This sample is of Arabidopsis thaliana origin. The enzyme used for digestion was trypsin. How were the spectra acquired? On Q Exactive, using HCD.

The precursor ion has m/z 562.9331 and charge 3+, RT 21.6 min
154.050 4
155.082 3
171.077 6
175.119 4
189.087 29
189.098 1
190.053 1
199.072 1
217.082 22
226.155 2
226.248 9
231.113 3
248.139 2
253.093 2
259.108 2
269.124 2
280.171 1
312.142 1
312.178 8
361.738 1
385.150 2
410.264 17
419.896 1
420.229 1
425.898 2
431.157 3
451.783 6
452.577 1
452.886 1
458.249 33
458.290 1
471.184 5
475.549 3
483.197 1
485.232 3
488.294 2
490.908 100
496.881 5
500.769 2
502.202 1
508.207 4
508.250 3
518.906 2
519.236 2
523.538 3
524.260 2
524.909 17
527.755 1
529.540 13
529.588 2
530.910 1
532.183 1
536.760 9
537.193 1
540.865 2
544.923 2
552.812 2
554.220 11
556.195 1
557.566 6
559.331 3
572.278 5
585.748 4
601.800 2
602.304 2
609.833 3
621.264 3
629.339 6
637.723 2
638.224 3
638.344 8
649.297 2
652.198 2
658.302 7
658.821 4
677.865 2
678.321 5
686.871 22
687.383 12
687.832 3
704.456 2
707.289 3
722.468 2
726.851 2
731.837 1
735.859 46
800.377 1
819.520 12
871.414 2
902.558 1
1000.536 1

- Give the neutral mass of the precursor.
  The calculation (m/z − 1.00728) × 3 returns 1685.777 Da.

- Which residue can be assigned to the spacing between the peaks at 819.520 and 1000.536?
  A difference of 181.016 is observed; it matches threonine (T) with phosphorylation, residue mass 181.014.

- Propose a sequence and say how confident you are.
  * SEPGNSDT[Phospho]PPKRPKP: 99%

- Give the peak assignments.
  a2: 189.087
b2-18: 199.072
b2: 217.082
y2-18: 226.155
PGN internal: 269.124
y6^2: 361.738
y7^2: 410.264
y8-98^2: 451.783
PGNSD internal: 471.184
y13^3: 490.908
y8^2: 500.769
y10-98^2: 552.812
b6-18: 554.220
y10^2: 601.800
y10^2 13C: 602.304
y11-98^2: 609.833
y12-98^2: 638.344
PGNSDT[Phospho] internal: 652.198
y11^2: 658.821
y12-18^2: 678.321
y13-98^2: 686.871
PPKRPK internal: 704.456
y6: 722.468
y13-18^2: 726.851
y13^2: 735.859
y14^2: 800.377
y7: 819.520
y8-98: 902.558
y8: 1000.536